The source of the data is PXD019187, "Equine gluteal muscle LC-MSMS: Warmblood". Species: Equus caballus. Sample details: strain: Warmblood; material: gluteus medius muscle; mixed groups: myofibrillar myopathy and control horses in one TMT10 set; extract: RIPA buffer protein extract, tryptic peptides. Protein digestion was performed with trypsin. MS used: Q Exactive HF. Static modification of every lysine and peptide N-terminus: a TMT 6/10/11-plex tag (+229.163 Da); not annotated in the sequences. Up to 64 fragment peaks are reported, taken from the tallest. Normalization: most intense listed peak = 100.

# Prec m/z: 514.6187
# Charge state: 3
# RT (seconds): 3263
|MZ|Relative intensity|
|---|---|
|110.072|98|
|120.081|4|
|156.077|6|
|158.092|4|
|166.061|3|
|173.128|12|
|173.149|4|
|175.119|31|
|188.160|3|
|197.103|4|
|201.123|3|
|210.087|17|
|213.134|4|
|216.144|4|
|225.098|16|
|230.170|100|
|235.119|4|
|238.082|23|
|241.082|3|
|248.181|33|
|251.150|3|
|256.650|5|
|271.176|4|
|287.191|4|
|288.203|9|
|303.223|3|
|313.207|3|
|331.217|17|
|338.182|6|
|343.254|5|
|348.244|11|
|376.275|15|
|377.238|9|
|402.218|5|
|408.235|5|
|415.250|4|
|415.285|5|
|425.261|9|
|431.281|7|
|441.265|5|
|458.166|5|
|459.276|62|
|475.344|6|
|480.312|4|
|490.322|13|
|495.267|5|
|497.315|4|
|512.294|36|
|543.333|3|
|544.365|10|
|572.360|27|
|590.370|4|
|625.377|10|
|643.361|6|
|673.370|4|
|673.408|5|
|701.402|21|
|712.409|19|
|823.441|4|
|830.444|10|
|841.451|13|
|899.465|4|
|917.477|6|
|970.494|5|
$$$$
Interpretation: TQLEESISHLR
Reliability: near certain
PTMs: only the fixed ones
Formula: C63[13C]4H113N18[15N]O22
Explained intensity: 73%
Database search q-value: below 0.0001
Fragment matches: imm(H) (110.072), y1-NH3 (158.092), int(SI-CO) (173.128), y1 (175.119), int(SH-CO) (197.103), int(SI) (201.123), y3++ (213.134), int(SH) (225.098), tag ion (230.170), int(HL) (251.150), y4++ (256.650), y2-NH3 (271.176), y2 (288.203), a1 (303.223), b1 (331.217), int(ISH) (338.182), y3-NH3 (408.235), y3 (425.261), a2 (431.281), b2-H2O (441.265), b2 (459.276), y4-NH3 (495.267), y4 (512.294), a3 (544.365), b3 (572.360), y5 (625.377), a4 (673.408), b4 (701.402), y6 (712.409), y7-H2O (823.441), b5 (830.444), y7 (841.451), b6-H2O (899.465), b6 (917.477), y8 (970.494)